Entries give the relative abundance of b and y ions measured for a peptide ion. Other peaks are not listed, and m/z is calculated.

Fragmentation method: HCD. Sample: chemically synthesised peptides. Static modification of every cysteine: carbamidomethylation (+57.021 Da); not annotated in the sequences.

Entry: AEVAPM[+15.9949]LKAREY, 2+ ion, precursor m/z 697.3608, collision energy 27
mz:182.081 int:5 y1
mz:201.087 int:44 b2
mz:300.155 int:58 b3
mz:371.193 int:15 b4
mz:512.268 int:100 y8 2+
mz:538.262 int:15 y4
mz:547.787 int:32 y9 2+
mz:597.321 int:21 y10 2+
mz:661.842 int:7 y11 2+
mz:666.357 int:11 y5
mz:779.441 int:13 y6
mz:926.476 int:7 y7
mz:927.497 int:3 b9
mz:1023.529 int:77 y8
mz:1094.566 int:20 y9
mz:1193.635 int:8 y10

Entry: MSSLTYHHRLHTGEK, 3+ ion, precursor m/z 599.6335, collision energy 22
mz:147.113 int:5 y1
mz:219.080 int:19 b2
mz:306.112 int:4 b3
mz:434.225 int:3 y4
mz:489.267 int:8 y8 2+
mz:557.267 int:4 b9 2+
mz:557.797 int:8 y9 2+
mz:639.329 int:12 y10 2+
mz:689.852 int:39 y11 2+
mz:746.394 int:20 y12 2+
mz:789.910 int:86 y13 2+
mz:825.894 int:8 b14 2+
mz:833.426 int:100 y14 2+

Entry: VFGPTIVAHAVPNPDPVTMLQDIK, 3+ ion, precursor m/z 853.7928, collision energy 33
mz:147.113 int:13 y1
mz:247.144 int:25 b2
mz:260.197 int:19 y2
mz:304.166 int:9 b3
mz:375.224 int:8 y3
mz:461.761 int:3 b9 2+
mz:497.279 int:4 b10 2+
mz:503.282 int:14 y4
mz:522.792 int:35 y9 2+
mz:580.305 int:3 y10 2+
mz:615.350 int:4 b6
mz:616.366 int:19 y5
mz:628.831 int:9 y11 2+
mz:734.379 int:9 y13 2+
mz:747.407 int:35 y6
mz:848.455 int:50 y7
mz:922.515 int:11 b9
mz:947.523 int:9 y8
mz:973.014 int:4 y18 2+
mz:993.552 int:37 b10
mz:1044.576 int:100 y9
mz:1092.620 int:47 b11
mz:1128.606 int:4 y21 2+
mz:1157.117 int:10 y22 2+
mz:1159.603 int:7 y10
mz:1256.656 int:32 y11
mz:1303.716 int:11 b13
mz:1370.698 int:4 y12
mz:1467.751 int:28 y13
mz:1515.795 int:6 b15